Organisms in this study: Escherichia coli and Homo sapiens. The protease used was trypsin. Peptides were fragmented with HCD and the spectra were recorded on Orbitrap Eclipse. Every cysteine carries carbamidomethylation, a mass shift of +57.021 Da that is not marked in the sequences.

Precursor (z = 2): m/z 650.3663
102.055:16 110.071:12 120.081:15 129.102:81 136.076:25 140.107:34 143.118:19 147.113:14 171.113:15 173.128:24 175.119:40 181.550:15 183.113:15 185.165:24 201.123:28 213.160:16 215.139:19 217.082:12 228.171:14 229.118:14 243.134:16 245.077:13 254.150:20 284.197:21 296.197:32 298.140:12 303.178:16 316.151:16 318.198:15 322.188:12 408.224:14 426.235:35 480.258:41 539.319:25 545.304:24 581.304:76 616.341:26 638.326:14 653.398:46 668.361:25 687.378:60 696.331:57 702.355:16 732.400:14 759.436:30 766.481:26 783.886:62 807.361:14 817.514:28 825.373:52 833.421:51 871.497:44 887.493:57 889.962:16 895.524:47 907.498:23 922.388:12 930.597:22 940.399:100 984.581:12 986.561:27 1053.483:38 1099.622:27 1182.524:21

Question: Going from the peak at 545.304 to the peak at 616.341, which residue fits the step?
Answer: Taking the difference yields 71.037, in agreement with alanine (A), residue mass 71.037.

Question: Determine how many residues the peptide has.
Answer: Residue count: 11.

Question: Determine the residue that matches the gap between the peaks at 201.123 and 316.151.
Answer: It works out to 115.028, which fits aspartate (D) (residue mass 115.027).

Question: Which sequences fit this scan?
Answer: VTDLK[+56.0262]AALEQR [0.90]

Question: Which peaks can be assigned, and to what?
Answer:
687.378 y6+
871.497 y7+
175.119 y1+
201.123 b2+
616.341 y5+
545.304 y4+
173.128 a2+
303.178 y2+
102.055 imm(E)
316.151 b3+
183.113 b2-H2O+
984.581 y8+
298.140 b3-H2O+

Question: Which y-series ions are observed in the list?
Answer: y1, y2, y4, y5, y6, y7 and y8.